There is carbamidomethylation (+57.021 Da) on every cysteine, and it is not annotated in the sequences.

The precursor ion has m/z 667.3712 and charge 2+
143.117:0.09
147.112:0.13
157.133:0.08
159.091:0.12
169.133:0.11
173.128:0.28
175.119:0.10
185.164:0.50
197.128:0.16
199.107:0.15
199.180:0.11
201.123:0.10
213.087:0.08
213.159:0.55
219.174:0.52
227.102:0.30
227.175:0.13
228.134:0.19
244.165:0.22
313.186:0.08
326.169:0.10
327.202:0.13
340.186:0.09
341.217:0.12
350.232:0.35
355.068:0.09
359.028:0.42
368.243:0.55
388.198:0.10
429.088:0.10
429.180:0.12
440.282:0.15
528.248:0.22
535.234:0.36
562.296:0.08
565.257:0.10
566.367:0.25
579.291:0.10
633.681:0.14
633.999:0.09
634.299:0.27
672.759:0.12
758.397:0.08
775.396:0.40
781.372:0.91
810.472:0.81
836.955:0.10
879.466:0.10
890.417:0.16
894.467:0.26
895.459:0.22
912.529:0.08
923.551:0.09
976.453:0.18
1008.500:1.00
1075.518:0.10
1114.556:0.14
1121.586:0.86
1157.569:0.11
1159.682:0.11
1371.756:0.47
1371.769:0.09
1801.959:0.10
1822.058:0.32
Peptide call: VLINLFVGTDDK
Probability correct: 99%
PTMs: none
Precursor error: -0.8 ppm
Intensity explained: 35%
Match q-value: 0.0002
Species: Homo sapiens
Precursor neutral mass: 1332.728 Da
Order taken from the database: V1-L2, G8-D11
Ion assignments:
  147.11 y1
  185.16 a2
  213.16 b2
  341.22 LIN internal
  440.28 b4
  535.23 y5
  634.30 y6
  781.37 y7
  894.47 y8
  1008.50 y9
  1121.59 y10

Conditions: The sample derives from Homo sapiens. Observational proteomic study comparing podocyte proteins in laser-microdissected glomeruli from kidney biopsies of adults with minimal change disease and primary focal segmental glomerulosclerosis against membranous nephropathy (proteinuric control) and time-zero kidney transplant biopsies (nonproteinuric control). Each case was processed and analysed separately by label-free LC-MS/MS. Conditions of this sample: material: kidney glomeruli (laser-microdissected, FFPE biopsy); clinical group: membranous nephropathy. Digested with trypsin. Instrument | Q Exactive.